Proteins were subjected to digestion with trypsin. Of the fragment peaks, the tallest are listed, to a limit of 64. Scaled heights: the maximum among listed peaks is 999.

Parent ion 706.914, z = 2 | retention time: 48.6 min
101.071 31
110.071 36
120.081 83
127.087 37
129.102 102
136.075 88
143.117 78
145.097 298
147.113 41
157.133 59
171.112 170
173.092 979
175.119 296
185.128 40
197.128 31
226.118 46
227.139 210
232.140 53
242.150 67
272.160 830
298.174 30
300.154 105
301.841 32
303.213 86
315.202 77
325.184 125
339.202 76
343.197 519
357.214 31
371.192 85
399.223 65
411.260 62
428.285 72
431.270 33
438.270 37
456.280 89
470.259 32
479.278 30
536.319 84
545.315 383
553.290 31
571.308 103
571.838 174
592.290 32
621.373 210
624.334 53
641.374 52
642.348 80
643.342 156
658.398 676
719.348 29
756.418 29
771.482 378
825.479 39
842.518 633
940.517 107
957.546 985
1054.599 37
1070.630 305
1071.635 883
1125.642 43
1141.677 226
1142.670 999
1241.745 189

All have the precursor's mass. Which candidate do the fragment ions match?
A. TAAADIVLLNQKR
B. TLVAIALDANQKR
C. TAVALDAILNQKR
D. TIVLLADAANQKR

(C)
The counts of b and y ions that match are 8 for A, 4 for B, 17 for C and 4 for D.

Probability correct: 99%
Matched peaks:
  101.071 Imm-Q
  143.117 internal AV-28
  145.097 a2
  157.133 internal AL-28
  171.112 internal AV
  173.092 b2
  175.119 y1
  185.128 internal AL
  242.150 internal AVA
  272.160 b3
  300.154 internal ALD
  303.213 y2
  315.202 a4
  325.184 b4-18
  343.197 b4
  371.192 internal ALDA
  399.223 internal VALD
  428.285 a5
  431.270 y3
  438.270 b5-18
  456.280 b5
  479.278 y8^2+
  545.315 y4
  571.308 b6
  624.334 b7-18
  641.374 y5-17
  642.348 b7
  658.398 y5
  771.482 y6
  842.518 y7
  940.517 y8-17
  957.546 y8
  1070.630 y9
  1141.677 y10